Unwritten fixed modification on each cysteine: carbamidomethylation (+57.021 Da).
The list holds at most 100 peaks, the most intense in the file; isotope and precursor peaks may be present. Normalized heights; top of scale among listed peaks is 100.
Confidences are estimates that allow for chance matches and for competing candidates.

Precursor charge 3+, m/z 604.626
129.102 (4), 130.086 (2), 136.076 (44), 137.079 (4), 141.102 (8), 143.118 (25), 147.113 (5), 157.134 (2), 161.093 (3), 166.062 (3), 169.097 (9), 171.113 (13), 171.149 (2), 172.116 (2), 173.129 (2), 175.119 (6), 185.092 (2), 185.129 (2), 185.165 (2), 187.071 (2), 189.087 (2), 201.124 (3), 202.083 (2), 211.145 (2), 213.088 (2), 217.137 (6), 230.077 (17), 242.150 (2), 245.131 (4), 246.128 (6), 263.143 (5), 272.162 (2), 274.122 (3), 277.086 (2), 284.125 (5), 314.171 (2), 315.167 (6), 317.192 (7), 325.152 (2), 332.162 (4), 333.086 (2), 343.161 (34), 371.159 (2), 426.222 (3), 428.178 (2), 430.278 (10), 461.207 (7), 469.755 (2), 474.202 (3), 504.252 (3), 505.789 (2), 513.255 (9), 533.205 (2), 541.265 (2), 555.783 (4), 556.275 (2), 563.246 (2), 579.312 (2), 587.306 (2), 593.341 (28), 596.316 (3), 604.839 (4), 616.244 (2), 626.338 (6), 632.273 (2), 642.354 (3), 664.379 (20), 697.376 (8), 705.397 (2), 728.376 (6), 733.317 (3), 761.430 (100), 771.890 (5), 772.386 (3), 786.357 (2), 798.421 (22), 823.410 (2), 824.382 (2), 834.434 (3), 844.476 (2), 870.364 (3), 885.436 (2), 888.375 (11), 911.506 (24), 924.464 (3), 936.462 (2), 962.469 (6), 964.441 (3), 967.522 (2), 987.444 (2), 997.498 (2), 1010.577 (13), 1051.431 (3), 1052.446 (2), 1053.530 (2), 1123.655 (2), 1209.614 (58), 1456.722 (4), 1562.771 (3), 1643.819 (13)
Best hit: LAEM[Oxidation]PADSGYPAYLAAR
Match probability: 0.99
Modifications: oxidation on M4
Formula: C80H122N20O26S
Calculated mass: 1810.8560 Da
Intensity explained: 38%
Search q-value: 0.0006
Residues whose order the peaks leave open: L1-A2, P5-G9
Peak annotations:
mz,ion
175.119,y1
317.192,y3
430.278,y4
593.341,y5
664.379,y6
761.430,y7
185.129,b2
314.171,b3
461.207,b4
888.375,b9
1051.431,b10
824.382,b9-CH4SO
870.364,b9-H2O
987.444,b10-CH4SO
157.134,a2
284.125,int(PAD)
332.162,int(YPA)
371.159,int(PADS)
428.178,int(PADSG)
136.076,immonium Y
137.079,immonium Y isotope

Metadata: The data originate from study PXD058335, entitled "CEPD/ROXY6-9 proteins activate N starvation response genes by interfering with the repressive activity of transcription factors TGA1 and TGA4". Organism: Arabidopsis thaliana. Conditions of this sample: strain: Col-0; material: root; treatment: biotin 150 µM, 1 h; extract: streptavidin pull-down of biotinylated proteins. Proteolysis: trypsin. Data acquired on Q Exactive HF. Note that fragments of known charge are reported as if singly charged.